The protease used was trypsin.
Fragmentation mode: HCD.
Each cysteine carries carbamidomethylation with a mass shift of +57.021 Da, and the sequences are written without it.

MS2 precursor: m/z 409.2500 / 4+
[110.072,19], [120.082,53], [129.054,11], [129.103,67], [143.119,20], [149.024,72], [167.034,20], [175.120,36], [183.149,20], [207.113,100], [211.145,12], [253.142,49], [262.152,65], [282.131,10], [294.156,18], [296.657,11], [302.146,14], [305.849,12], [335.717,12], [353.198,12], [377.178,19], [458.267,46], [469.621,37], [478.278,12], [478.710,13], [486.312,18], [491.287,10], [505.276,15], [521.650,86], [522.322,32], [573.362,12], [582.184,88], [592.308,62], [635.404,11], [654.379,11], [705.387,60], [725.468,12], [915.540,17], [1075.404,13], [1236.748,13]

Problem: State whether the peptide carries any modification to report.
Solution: None.

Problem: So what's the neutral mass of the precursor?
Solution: 1632.971 Da, from (m/z − 1.00728) × 4.

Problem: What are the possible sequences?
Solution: {"AGVHIKLPLLSKDSR": "99%"}

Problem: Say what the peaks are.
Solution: 110.07: imm. H | 175.12: y1 | 183.15: LP-CO internal | 211.15: LP internal | 253.14: y4^2 | 262.15: y2 | 294.16: GVH internal | 296.66: y5^2 | 305.85: y8^3 | 353.20: y6^2 | 377.18: y3 | 458.27: y8^2 | 469.62: y12^3 | 478.28: b5 | 505.28: y4 | 521.65: y14^3 | 592.31: y5 | 635.40: y11^2 | 705.39: y6 | 915.54: y8

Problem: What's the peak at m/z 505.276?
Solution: You are looking at y4 at m/z 505.276, which corresponds to the last 4 residues (KDSR), charge 1+.

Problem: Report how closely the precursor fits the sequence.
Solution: Calc. m/z 409.2492, error +2.1 ppm.